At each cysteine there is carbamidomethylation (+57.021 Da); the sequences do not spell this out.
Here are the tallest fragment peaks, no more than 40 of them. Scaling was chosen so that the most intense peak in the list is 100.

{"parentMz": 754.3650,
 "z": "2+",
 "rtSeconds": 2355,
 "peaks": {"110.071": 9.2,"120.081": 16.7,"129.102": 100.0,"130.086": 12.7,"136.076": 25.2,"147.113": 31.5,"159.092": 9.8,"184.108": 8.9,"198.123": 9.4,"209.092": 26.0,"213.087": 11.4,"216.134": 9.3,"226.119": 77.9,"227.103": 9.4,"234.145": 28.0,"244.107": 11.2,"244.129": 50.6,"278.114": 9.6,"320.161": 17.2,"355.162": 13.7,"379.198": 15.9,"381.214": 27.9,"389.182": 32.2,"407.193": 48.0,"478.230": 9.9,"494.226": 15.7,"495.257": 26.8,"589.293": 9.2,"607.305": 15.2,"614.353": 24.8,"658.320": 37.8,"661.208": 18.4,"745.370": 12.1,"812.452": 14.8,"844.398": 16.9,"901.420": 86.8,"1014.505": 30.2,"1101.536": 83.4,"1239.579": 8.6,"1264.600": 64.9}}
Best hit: DKYSLGWYNFSK - very high
PTMs: none
Calculated mass: 1506.7143 Da
Mass error: +0.7 ppm
Bond coverage: 10 of 11
Residues whose order the peaks leave open: D1-K2
Peaks accounted for:
147.11  y1+
234.15  y2+
381.21  y3+
495.26  y4+
658.32  y5+
844.40  y6+
901.42  y7+
1014.51  y8+
1101.54  y9+
1264.60  y10+
244.13  b2+
407.19  b3+
494.23  b4+
607.31  b5+
129.10  y1-H2O+
130.09  y1-NH3+
478.23  y4-NH3+
226.12  b2-H2O+
227.10  b2-NH3+
389.18  b3-H2O+
589.29  b5-H2O+
216.13  a2+
379.20  a3+
244.11  GW internal
278.11  YN internal
120.08  immonium F
136.08  immonium Y
159.09  immonium W

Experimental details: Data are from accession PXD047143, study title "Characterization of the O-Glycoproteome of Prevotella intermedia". This sample is of Prevotella intermedia ATCC 25611 = DSM 20706 origin. Sample details: strain: ATCC 25611. Digestion was done with trypsin. Run on Orbitrap Fusion Lumos.